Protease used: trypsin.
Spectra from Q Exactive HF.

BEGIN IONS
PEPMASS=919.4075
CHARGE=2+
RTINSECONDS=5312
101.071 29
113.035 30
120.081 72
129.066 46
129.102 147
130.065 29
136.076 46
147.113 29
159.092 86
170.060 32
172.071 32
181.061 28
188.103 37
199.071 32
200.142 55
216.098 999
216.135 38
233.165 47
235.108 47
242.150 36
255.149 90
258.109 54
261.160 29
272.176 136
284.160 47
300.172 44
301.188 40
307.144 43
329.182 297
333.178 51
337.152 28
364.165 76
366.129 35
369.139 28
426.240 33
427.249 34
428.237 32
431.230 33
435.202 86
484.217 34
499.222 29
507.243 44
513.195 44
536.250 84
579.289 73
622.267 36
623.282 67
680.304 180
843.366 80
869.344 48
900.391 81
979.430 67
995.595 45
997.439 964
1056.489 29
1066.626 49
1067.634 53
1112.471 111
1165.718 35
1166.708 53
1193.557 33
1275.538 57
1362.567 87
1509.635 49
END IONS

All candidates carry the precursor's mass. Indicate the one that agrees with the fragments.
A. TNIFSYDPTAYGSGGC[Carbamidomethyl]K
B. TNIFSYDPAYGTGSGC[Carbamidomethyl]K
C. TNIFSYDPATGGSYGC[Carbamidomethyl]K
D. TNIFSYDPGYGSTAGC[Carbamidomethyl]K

Option D: TNIFSYDPGYGSTAGC[Carbamidomethyl]K. b and y ion matches: 12 for A, 12 for B, 12 for C and 17 for D.

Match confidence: 99%
Assigned peaks: 216.098: b2, 997.439: y10, 329.182: b3, 680.304: y7, 129.102: y1-H2O, 1112.471: y11, 1362.567: y13, 435.202: y4, 536.250: y5, 900.391: y9, 843.366: y8, 364.165: y3, 120.081: F immonium, 623.282: y6, 979.430: y10-H2O, 1275.538: y12, 1509.635: y14, 235.108: int. FS, 233.165: int. IF-CO, 136.076: Y immonium, 129.066: int. AG, 513.195: int. FSYD, 307.144: y2, 301.188: a3, 188.103: a2, 366.129: int. SYD, 199.071: b2-NH3, 499.222: y10^2, 147.113: y1, 101.071: int. AG-CO, 261.160: int. IF
Probably co-isolated: WLQEQGVSVESLAHHSAYIDSSKGE (3+), giving 300.172: b2, 333.178: y3, 507.243: y5, 622.267: y6, 1056.489: y10